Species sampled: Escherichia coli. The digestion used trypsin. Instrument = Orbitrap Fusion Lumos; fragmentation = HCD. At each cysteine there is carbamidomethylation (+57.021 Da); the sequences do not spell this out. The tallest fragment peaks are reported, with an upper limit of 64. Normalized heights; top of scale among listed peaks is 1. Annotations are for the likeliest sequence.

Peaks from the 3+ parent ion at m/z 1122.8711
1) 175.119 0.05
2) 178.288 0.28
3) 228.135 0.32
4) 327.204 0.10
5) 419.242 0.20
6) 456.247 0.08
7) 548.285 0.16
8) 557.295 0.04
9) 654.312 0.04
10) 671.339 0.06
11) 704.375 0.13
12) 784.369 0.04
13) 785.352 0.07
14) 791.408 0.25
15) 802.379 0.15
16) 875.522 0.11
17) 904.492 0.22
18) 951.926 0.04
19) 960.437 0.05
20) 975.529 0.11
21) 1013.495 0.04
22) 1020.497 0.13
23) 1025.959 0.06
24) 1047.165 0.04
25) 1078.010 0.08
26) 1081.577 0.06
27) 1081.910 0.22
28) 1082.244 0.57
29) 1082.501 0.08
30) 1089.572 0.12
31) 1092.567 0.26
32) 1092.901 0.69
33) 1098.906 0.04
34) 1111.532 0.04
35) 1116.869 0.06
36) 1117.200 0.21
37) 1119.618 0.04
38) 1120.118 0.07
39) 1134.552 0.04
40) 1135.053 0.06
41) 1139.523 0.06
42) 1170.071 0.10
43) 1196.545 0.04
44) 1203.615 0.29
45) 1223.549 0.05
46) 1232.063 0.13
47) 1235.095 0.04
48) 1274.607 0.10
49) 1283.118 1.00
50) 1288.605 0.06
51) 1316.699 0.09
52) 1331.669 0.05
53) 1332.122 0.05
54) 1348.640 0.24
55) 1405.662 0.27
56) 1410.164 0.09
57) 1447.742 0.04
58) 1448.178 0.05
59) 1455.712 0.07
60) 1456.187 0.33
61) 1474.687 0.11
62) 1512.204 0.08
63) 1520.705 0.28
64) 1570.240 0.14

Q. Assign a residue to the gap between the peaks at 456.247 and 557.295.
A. Difference 101.048, in line with threonine (T) (residue mass 101.048).

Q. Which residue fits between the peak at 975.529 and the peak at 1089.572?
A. A residue mass of 114.043, that of asparagine (N), matches the observed gap of 114.043.

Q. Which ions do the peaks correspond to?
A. y1 = 175.119, y3 = 419.242, y4 = 548.285, y6 = 704.375, y7 = 791.408, y8 = 904.492, y9 = 975.529, y10 = 1089.572, y11 = 1203.615, y12 = 1316.699, y13 = 1447.742, y17^2 = 1020.497, y18^2 = 1078.010, y19^2 = 1134.552, y20^2 = 1170.071, y22^2 = 1283.118, y23^2 = 1348.640, y24^2 = 1405.662, y25^2 = 1456.187, y26^2 = 1520.705, y27^2 = 1570.240, y27^3 = 1047.165, b2 = 228.135, b3 = 327.204, b4 = 456.247, b5 = 557.295, b6 = 671.339, b7 = 802.379, b16^2 = 960.437, b17^2 = 1025.959, b18^2 = 1082.501, b19^2 = 1139.523, b20^2 = 1196.545, b21^2 = 1232.063, b22^2 = 1288.605, b23^2 = 1332.122, b25^2 = 1410.164, b26^2 = 1474.687, y22-17^2 = 1274.607, y26-17^2 = 1512.204, b6-17 = 654.312, b7-18 = 784.369, b7-17 = 785.352, b16-17^2 = 951.926, b21-17^2 = 1223.549, precursor-18^3 = 1116.869, precursor-17^3 = 1117.200, y19^2 M+1 = 1135.053

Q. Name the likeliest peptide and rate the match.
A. LNVETNMPEALDRCEFMINNALSGVEPFR 0.99